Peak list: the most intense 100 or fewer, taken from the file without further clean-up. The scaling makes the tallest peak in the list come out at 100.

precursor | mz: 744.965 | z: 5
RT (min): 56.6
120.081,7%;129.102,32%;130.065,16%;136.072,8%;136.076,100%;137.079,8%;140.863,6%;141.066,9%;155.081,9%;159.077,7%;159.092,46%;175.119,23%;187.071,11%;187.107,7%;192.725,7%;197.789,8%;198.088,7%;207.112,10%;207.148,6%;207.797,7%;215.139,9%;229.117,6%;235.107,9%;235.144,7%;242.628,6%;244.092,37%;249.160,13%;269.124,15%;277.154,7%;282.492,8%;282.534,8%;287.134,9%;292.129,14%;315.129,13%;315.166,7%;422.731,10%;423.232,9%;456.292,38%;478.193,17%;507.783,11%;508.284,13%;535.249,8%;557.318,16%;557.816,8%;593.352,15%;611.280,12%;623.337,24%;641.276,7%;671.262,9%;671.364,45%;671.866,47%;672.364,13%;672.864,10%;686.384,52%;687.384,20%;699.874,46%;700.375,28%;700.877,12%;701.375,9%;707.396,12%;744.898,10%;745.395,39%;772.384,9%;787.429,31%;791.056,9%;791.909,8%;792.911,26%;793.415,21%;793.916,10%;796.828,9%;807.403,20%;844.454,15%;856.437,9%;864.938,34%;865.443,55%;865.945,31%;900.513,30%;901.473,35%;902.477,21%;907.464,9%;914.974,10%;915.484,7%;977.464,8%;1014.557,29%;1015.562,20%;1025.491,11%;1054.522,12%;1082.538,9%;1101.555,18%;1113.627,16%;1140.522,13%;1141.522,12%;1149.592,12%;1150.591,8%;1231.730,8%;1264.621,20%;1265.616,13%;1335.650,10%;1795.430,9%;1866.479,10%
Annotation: Imm-Y = 136.076, Imm-Y 13C = 137.079, internal GP = 155.081, a2 = 159.077, Imm-W = 159.092, y1 = 175.119, b2 = 187.071, internal AY-CO = 207.112, internal ID = 229.117, internal AY = 235.107, b3 = 244.092, internal YL-CO = 249.160, internal YL = 277.154, a4 = 287.134, internal GAY = 292.129, b4 = 315.129, y7^2 = 422.731, y7^2 13C = 423.232, y4 = 456.292, b5 = 478.193, y9^2 = 507.783, y9^2 13C = 508.284, y10^2 = 557.318, y10^2 13C = 557.816, y5 = 593.352, y12^2 = 671.364, y12^2 13C = 671.866, y12^2 13C2 = 672.364, y12^2 13C3 = 672.864, y13^2 = 699.874, y13^2 13C = 700.375, y13^2 13C2 = 700.877, y13^2 13C3 = 701.375, y6 = 707.396, y14^2 = 792.911, y14^2 13C = 793.415, y14^2 13C2 = 793.916, y7 = 844.454, y16^2 = 864.938, y16^2 13C = 865.443, y16^2 13C2 = 865.945, y8 = 901.473, y8 13C = 902.477, y9 = 1014.557, y9 13C = 1015.562, y20-NH3^2 = 1101.555, y10 = 1113.627
Best candidate: ADGAYLYDVDGKAYIDYVGSWGPMVLGHNHPAIR [confident, 99%]
Modifications: none
Chemical formula: C170H246N44O49S
Cleavages seen: 16 of 33
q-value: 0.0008
Source protein: Glutamate-1-semialdehyde 2,1-aminomutase (hemL, Q8X4V5)
Position in protein: 39-72
Neutral mass: 3719.789 Da
Stretches of unproven order: A1-D2, L6-V18, G19-S20, P23-M24, P31-I33

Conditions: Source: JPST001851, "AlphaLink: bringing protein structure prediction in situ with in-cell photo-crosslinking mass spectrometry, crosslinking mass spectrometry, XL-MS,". The sample was prepared from Escherichia coli. Escherichia coli K12 cells were grown with the photo-reactive amino acid photo-leucine and UV crosslinked in vivo; the membrane fraction was digested and crosslinked peptides enriched by strong cation exchange and size-exclusion chromatography. The crosslinks serve as distance restraints for AlphaLink, a modified AlphaFold2 that integrates experimental contacts into structure prediction. The sample: run type: fraction series; strain: K12; material: cells; treatment: photo-leucine labelling and in-cell UV crosslinking; dose: 0.75 mM photo-leucine; time: 22 h growth; medium: M9 minimal medium with 0.2% glucose; extract: membrane fraction, crosslinked peptides enriched by SCX and SEC; fraction: SCX20_SEC6. Proteolytic enzyme: trypsin. Spectrometer: Orbitrap Fusion Lumos.